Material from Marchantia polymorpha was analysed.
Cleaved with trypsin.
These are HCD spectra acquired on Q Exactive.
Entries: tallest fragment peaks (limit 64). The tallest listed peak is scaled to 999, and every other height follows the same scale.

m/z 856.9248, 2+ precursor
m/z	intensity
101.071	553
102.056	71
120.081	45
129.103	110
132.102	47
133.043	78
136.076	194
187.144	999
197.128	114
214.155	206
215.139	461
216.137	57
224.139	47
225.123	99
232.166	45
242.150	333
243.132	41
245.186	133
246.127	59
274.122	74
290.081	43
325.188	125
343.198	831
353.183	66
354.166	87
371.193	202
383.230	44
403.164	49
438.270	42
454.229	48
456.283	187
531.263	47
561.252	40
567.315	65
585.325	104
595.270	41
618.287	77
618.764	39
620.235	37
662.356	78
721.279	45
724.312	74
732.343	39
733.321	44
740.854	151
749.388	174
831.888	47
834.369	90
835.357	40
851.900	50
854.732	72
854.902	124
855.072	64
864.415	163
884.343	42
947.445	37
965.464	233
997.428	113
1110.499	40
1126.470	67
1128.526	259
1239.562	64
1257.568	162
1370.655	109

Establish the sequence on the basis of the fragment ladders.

For precursor m/z 856.9248 and charge 2+: neutral mass 1711.835 Da.

y series, read from the C-terminus, starting from water plus a proton (19.018):
y1 132.102: +113.084 = L/I
y2 245.186: +113.084 = L/I
y? 662.356: +417.170 = a stretch that the mass alone does not identify
y? 749.388: +87.032 = S
y? 864.415: +115.027 = D
y? 965.464: +101.049 = T
y? 1128.526: +163.062 = Y
y? 1257.568: +129.042 = E
y? 1370.655: +113.087 = L/I
Intact peptide (MH+) less the final y ion: 342.19 = maybe R + W; order not shown

Reading the b ions from the N-terminus, with a proton (1.007) as the start:
b2 215.139: +214.132 = maybe L/I + T; order not shown
b3 343.198: +128.059 = Q
b4 456.283: +113.085 = L/I
b5 585.325: +129.042 = E

The steps fix [214.132 Da]QLEYTDS[417.170 Da]LL, where a mass stands for residues that they leave open. Each L may be isoleucine.

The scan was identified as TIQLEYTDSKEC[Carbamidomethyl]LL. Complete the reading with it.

TI accounts for the 214.132 gap (calc. 214.132).
KEC[Carbamidomethyl] accounts for the 417.170 gap (calc. 417.168).
Its calculated mass is 1711.834 Da, and the precursor gives 1711.835.

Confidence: very high
Fragment assignments: {"imm(Q)": 101.071, "imm(E)": 102.056, "y1": 132.102, "imm(C(cam))": 133.043, "imm(Y)": 136.076, "a2": 187.144, "b2-H2O": 197.128, "int IQ-CO": 214.155, "b2": 215.139, "int LE-H2O": 225.123, "int IQ": 242.150, "int LE": 243.132, "y2": 245.186, "int C[Carbamidomethyl]L-CO": 246.127, "int C[Carbamidomethyl]L": 274.122, "int EC[Carbamidomethyl]": 290.081, "b3-H2O": 325.188, "b3": 343.198, "int QLE-H2O": 353.183, "int QLE": 371.193, "int EC[Carbamidomethyl]L": 403.164, "b4-H2O": 438.270, "b4": 456.283, "int KEC[Carbamidomethyl]L": 531.263, "b5-H2O": 567.315, "b5": 585.325, "y5": 662.356, "y12-H2O^2": 740.854, "y6": 749.388, "y7": 864.415, "b8-NH3": 947.445, "y8": 965.464, "y9": 1128.526, "y10-H2O": 1239.562, "y10": 1257.568, "y11": 1370.655}